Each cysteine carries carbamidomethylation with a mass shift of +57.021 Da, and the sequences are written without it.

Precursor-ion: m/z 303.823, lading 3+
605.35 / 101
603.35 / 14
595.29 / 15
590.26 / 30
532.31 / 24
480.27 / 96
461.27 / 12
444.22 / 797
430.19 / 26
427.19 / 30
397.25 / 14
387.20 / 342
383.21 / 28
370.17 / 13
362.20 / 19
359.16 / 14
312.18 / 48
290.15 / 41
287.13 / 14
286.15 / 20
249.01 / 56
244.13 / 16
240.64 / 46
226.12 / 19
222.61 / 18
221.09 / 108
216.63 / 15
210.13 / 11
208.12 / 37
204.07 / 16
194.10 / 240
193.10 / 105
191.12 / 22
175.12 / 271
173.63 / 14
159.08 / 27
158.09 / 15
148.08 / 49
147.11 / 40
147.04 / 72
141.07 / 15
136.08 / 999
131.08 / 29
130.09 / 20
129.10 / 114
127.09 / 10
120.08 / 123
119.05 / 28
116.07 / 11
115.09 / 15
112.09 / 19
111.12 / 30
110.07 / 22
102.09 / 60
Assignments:
  175.12 y1
  312.18 y2
  383.21 y3
  480.27 y4
  240.64 y4 2+
  595.29 y5
  362.20 y6 2+
  430.19 b4
  158.09 y1-NH3
  159.08 a2
  110.07 imm(H)
  112.09 imm(R-NH3)
Candidate: ADKDPAHR 90%
PTMs: none; Calculated mass: 908.4464 Da; Explained intensity: 14%; Bonds covered: 6 of 7; Termini: one end was not made by the enzyme; Residues the ladder does not order: A1-D2

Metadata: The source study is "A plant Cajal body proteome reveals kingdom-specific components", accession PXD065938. organism=Nicotiana benthamiana. Sample details: material: leaf nuclear fractions and isolated Cajal bodies; extract: fluorescence-activated sorted nuclei and particles, crosslink reversed; method: label-free, Orbitrap Exploris 480, top20 HCD; pooled peak list. Proteins were cut into peptides with trypsin. These are deconvoluted peaks, so an ion of higher charge, the precursor included, can appear at its 1+ m/z.